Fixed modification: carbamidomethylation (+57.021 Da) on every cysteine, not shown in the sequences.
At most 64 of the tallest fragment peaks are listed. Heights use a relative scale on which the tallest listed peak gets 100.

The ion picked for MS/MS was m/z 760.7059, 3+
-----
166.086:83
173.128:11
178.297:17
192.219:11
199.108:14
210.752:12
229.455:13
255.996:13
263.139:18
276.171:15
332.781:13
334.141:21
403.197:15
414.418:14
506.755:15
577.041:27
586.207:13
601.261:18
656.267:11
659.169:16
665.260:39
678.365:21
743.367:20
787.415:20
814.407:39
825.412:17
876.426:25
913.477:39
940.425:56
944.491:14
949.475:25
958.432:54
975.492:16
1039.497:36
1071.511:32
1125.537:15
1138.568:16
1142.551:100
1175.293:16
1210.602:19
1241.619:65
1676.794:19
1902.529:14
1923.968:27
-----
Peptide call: KFPTGFM(ox)DVVAIERTNEYF
Estimated probability: 99%
Could also be: none found
Modified residues: oxidation on M7 | Formula: C105H154N24O31S | Error: +1.1 ppm | Matched intensity: 54% | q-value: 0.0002 | Organism: Caenorhabditis elegans | Termini: one end was not made by the enzyme | Residues the ladder does not order: K1-F2, P3-F6, M7-D8, E13-Y18
Fragment ions: [(166.086, "y1"), (958.432, "y7"), (1071.511, "y8"), (1142.551, "y9"), (1241.619, "y10"), (276.171, "b2"), (678.365, "b6"), (940.425, "b8"), (1039.497, "b9"), (1138.568, "b10"), (1125.537, "y9-NH3"), (876.426, "b8-CH4SO"), (975.492, "b9-CH4SO"), (199.108, "int PT"), (403.197, "int FPTG"), (665.260, "int PTGFM(ox)D")]

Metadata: Material from Caenorhabditis elegans was analysed. Recorded for this sample: strain: syp-4::ha(ie29); gfp::cosa-1(meIs8); genotype: HA-tagged SYP-4, GFP-tagged COSA-1; material: meiotic nuclei from germline; time: young adult (48 hours after L1); medium: peptone-enriched nematode growth medium with E. coli OP50; treatment: bait: anti-HA antibody (SYP-4::HA); extract: anti-HA immunoprecipitation, in-gel digestion. Proteolysis: chymotrypsin.